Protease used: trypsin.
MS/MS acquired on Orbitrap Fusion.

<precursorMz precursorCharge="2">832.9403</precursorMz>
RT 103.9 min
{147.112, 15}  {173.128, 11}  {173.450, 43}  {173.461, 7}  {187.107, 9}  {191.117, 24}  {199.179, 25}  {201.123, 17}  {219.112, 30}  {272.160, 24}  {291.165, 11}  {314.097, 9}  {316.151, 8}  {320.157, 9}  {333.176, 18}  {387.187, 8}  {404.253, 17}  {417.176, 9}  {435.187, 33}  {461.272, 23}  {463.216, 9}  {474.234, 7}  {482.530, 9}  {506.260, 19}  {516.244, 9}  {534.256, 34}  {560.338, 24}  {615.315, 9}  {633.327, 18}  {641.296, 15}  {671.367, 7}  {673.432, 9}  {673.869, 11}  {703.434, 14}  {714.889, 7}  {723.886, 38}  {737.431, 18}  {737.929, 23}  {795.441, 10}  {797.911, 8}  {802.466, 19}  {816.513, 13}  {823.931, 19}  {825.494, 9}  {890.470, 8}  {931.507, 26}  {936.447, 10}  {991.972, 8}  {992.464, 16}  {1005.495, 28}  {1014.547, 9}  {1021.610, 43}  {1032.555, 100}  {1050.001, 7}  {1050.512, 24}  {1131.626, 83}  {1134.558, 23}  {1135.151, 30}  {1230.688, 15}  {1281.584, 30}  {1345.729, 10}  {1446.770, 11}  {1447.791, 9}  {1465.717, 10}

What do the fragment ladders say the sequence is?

Precursor m/z = 832.9403, charge = 2+, neutral mass = 1663.866 Da.

y ions in order from the C-terminus, measured from water plus a proton (19.018):
y1 147.112: +128.094 = K
y(n) 333.176: +186.064 = a gap consistent with W, or A + D, or E + G
y(n) 461.272: +128.096 = K
y(n) 560.338: +99.066 = V
y(n) 673.432: +113.094 = L/I
y(n) 802.466: +129.034 = E
y(n) 931.507: +129.041 = E
y(n) 1032.555: +101.048 = T
y(n) 1131.626: +99.071 = V
y(n) 1230.688: +99.062 = V
y(n) 1345.729: +115.041 = D
y(n) 1446.770: +101.041 = T
Going from the last y ion to the whole peptide (MH+): 218.10 = a gap consistent with A + F

b series, N-terminal end first, starting from the mass of a proton (1.007):
b2 219.112: +218.105 = a gap consistent with A + F
b3 320.157: +101.045 = T
b4 435.187: +115.030 = D
b5 534.256: +99.069 = V
b6 633.327: +99.071 = V
b(n) 992.464: +359.137 = a gap (residues unknown)

That gives [218.105]TDVVTEELVK[186.064]K; these steps do not settle the rest. L stands for leucine or isoleucine, which have the same mass.

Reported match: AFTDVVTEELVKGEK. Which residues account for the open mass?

218.105 = AF (calculated 218.106)
186.064 = GE (calculated 186.064)
Calculated mass 1663.867 Da; observed 1663.866 Da.

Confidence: 0.99
Peak assignments:
y_1 147.11
VT-28 internal 173.13
a_2 191.12
VT internal 201.12
b_2 219.11
y_3-17 316.15
b_3 320.16
y_3 333.18
b_4-18 417.18
b_4 435.19
y_4 461.27
FTDV internal 463.22
a_5 506.26
b_5-18 516.24
b_5 534.26
y_5 560.34
b_6-18 615.32
b_6 633.33
y_6 673.43
y_13-18^2+ 714.89
y_13^2+ 723.89
y_7 802.47
precursor-18^2+ 823.93
y_8 931.51
b_9 992.46
y_9-18 1014.55
y_9 1032.56
y_10 1131.63
y_11 1230.69
y_12 1345.73
y_13 1446.77